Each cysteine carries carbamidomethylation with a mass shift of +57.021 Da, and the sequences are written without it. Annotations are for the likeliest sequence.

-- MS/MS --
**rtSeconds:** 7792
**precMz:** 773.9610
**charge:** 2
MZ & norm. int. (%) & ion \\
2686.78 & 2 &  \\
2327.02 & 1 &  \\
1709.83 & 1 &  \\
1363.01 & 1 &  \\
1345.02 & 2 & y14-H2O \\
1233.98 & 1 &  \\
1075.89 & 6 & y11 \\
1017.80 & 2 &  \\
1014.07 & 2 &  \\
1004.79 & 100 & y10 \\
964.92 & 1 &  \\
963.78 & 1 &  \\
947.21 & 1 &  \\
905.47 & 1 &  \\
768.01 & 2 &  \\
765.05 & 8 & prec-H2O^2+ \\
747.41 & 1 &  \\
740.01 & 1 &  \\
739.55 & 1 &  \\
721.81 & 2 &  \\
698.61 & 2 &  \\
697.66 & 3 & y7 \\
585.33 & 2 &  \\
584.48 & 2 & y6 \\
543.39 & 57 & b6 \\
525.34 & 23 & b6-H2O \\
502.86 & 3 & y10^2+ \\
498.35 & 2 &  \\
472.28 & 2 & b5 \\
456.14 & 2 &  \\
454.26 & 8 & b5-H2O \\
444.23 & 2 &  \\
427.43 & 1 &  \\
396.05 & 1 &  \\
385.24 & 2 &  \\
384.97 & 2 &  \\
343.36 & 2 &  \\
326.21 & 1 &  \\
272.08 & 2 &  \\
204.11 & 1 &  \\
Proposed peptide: LAEASAPPILPVAIGK
Conf.: very strong, 99%
Competing matches: none close
Mods: none; Molecular formula: C72H123N17O20; Precursor mass error: -3.6 ppm; Explained intensity: 83%; Species: Desulfonema limicola; Neutral mass: 1545.907 Da; Order taken from the database: L1-S5, P7-I9, P11-K16

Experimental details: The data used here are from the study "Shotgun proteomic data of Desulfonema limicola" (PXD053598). The material is from Desulfonema limicola str. Jadebusen. Sample details: strain: Jadebusen; material: cells; extract: whole-cell urea/thiourea lysate, tryptic in-solution digest (shotgun). Digestion: trypsin. The peptides were measured on Bruker Daltonics amaZon series. Fragment m/z values are accurate only to about 0.5.